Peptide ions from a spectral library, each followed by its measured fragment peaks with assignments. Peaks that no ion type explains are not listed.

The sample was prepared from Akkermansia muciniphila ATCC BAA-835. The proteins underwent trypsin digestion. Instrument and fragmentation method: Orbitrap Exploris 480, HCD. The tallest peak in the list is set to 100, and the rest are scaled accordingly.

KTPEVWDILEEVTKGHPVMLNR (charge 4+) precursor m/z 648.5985
102.06,12 [E immonium]
159.09,17 [W immonium]
175.12,7 [y1]
199.11,14 [int. TP]
201.12,9 [int. VT]
212.14,11 [b2-H2O]
227.10,38 [int. PE]
230.15,33 [b2]
243.13,10 [int. LE]
302.11,9 [int. WD]
326.17,29 [int. PEV]
365.21,42 [y6++]
402.24,9 [y3]
462.25,7 [y8++]
526.30,17 [y9++]
533.29,39 [y4]
541.63,14 [y14+++]
555.31,17 [b5]
576.82,46 [y10++]
591.31,17 [y20++++]
591.56,19 [y20++++ 13C]
626.35,39 [y11++]
632.36,13 [y5]
644.34,8 [parent-NH3++++]
644.59,7 [parent-NH3++++ 13C]
681.87,12 [y12-H2O++]
690.87,55 [y12++]
729.41,84 [y6]
740.36,12 [int. PEVWDI]
746.39,19 [y13-H2O++]
746.89,21 [y13-H2O++ 13C]
755.40,100 [y13++]
788.08,64 [y20+++]
803.42,9 [y14-NH3++]
811.94,69 [y14++]
821.76,7 [y21+++]
822.10,14 [y21+++ 13C]
838.41,14 [b7-H2O]
856.42,61 [b7]
866.47,18 [y7]
868.48,24 [y15++]
923.49,46 [y8]
926.00,31 [y16++]
931.99,7 [b16++]
951.50,8 [b8-H2O]
969.50,46 [b8]
1019.04,38 [y17++]
1051.58,9 [y9]
1068.58,23 [y18++]
1082.59,10 [b9]
1133.09,10 [y19++]
1152.63,12 [y10]
Estimated probability: 99%

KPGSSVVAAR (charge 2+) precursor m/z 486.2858
101.11,6 [a1]
115.09,2 [int. AA-CO]
143.08,2 [int. AA]
155.08,3 [int. PG]
158.09,2 [y1-NH3]
175.12,11 [y1]
208.14,2 [b2-H2O]
209.13,3 [b2-NH3]
226.15,10 [b2]
242.11,2 [int. PGS]
265.17,1 [b3-H2O]
317.19,3 [y3]
413.23,4 [y9-H2O++]
416.26,5 [y4]
422.24,44 [y9++]
428.21,2 [int. PGSSV]
477.28,27 [parent-H2O++]
477.77,32 [parent-NH3++]
515.33,4 [y5]
602.36,6 [y6]
689.39,11 [y7]
726.41,2 [b8]
746.42,43 [y8]
797.46,2 [b9]
825.46,4 [y9-H2O]
843.47,100 [y9]
Estimated probability: 99%

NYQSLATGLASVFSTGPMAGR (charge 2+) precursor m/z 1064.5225
101.07,43 [Q immonium]
120.08,41 [F immonium]
136.08,37 [Y immonium]
232.14,21 [y2]
250.12,39 [a2]
278.11,29 [b2]
406.17,52 [b3]
475.19,35 [b4-H2O]
493.20,27 [b4]
588.29,58 [y6]
660.30,23 [b6-NH3]
677.32,21 [b6]
689.34,20 [y7]
776.37,39 [y8]
923.44,64 [y9]
1022.51,24 [y10]
1023.51,28 [y10 13C]
1109.55,56 [y11]
1180.58,73 [y12]
1181.58,100 [y12 13C]
1350.68,59 [y14]
1451.74,42 [y15]
1522.79,34 [y16]
Estimated probability: 90%